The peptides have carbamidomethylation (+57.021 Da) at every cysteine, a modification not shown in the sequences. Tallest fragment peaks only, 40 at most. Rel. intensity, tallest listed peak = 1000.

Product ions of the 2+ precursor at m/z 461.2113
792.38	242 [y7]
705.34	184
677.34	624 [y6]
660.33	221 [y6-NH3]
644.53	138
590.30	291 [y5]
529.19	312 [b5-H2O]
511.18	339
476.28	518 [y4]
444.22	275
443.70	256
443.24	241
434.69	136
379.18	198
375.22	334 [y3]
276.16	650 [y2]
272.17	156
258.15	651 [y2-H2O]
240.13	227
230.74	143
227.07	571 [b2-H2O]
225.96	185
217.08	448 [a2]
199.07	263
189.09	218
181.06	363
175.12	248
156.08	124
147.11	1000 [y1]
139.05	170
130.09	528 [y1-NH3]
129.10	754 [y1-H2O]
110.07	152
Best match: EDSNTVEK (prob. 0.99)
Elemental formula: C36H60N10O18
Calculated mass: 920.4087 Da
Mass error: -0.7 ppm
Share of listed intensity explained: 64%
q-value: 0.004
Order taken from the database: none

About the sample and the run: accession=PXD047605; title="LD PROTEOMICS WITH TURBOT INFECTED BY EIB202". Derived from Scophthalmus maximus. Experimental condition: material: liver lipid droplets; time: 48 hours post-injection; treatment: PBS injection (control). The protein sample was treated with trypsin for digestion. The instrument in this experiment was Q Exactive HF; ions were fragmented by HCD.